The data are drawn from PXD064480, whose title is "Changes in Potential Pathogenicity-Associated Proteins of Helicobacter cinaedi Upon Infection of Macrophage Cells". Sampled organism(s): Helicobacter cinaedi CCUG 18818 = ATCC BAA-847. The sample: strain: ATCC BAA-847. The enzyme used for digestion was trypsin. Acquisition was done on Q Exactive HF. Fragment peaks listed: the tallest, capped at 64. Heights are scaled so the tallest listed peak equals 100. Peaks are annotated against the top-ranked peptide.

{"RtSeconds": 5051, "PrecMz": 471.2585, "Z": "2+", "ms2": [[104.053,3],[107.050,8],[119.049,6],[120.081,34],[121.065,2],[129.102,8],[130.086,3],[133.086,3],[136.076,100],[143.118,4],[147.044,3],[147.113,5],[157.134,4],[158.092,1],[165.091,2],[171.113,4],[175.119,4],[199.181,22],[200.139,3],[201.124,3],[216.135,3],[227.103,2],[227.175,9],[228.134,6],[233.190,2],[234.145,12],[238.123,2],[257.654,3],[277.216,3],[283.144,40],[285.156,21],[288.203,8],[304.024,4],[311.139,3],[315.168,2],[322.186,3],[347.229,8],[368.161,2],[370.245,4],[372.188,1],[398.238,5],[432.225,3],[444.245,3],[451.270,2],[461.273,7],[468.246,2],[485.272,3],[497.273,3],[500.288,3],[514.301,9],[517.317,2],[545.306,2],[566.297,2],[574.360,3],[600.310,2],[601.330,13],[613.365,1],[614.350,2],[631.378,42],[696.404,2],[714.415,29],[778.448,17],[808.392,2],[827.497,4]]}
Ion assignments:
- immonium F, 120.081
- y1-H2O, 129.102
- y1-NH3, 130.086
- immonium Y, 136.076
- int(GL-CO), 143.118
- y1, 147.113
- int(GL), 171.113
- int(LN-CO), 200.139
- int(LS), 201.124
- y2-H2O, 216.135
- int(LN), 228.134
- y2, 234.145
- a2, 283.144
- int(GLN), 285.156
- b2, 311.139
- int(NLS), 315.168
- y3, 347.229
- b3, 368.161
- int(GLNL), 398.238
- int(FGLN), 432.225
- y4-NH3, 444.245
- y4, 461.273
- y5, 574.360
- y6-H2O, 613.365
- y6-NH3, 614.350
- y6, 631.378
- y7, 778.448
Possible identities: {"YFGLNLSK": "99%"}
Modified residues: none | Chemical formula: C45H68N10O12 | Monoisotopic mass: 940.5018 Da | Error: +0.7 ppm | Intensity explained: 66% | Bond coverage: 7 of 7 | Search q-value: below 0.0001 | Species: Helicobacter cinaedi
Probably mixed in: LLLSPELR (2+, m/z 470.80): y1 175.119, b2 227.175, y2 288.203, y4 514.301, y5 601.330, y6 714.415, y7 827.497